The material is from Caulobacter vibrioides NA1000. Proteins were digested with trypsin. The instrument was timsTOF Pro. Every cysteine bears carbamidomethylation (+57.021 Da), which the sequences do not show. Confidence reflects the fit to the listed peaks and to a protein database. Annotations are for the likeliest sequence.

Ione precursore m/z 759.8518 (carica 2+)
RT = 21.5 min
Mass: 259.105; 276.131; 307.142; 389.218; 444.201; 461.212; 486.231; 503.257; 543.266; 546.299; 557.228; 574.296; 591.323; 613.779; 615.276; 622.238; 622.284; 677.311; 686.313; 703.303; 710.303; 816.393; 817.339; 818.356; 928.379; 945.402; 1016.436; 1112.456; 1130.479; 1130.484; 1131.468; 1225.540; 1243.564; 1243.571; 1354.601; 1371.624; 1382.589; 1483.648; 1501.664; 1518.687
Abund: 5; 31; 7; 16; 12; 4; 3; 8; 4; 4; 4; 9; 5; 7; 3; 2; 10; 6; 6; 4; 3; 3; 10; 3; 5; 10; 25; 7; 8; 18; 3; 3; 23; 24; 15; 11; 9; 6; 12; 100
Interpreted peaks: 307.14 -> y2 | 444.20 -> y3 | 543.27 -> y4 | 703.30 -> y5 | 817.34 -> y6 | 945.40 -> y7 | 1016.44 -> y8 | 1130.48 -> y9 | 1243.56 -> y10 | 622.28 -> y10^2 | 1371.62 -> y11 | 686.31 -> y11^2 | 276.13 -> b2 | 389.22 -> b3 | 503.26 -> b4 | 574.30 -> b5 | 816.39 -> b7 | 928.38 -> y7-NH3 | 557.23 -> y9-NH3^2 | 613.78 -> y10-NH3^2 | 259.11 -> b2-NH3 | 486.23 -> b4-NH3 | 546.30 -> a5 | 1518.69 -> p
Sequence: FQINAQNCVHCK (99%)
Molecular formula: C63H99N21O19S2 | Error: +1.5 ppm | Intensity explained: 74% | Cleavages seen: 10 of 11 | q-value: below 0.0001 | From protein: Electron transfer flavoprotein-ubiquinone oxidoreductase (fzeA, A0A0H3C7Z9) | Residues: 520-531 | Taxon: Caulobacter vibrioides | Measured neutral mass: 1517.689 Da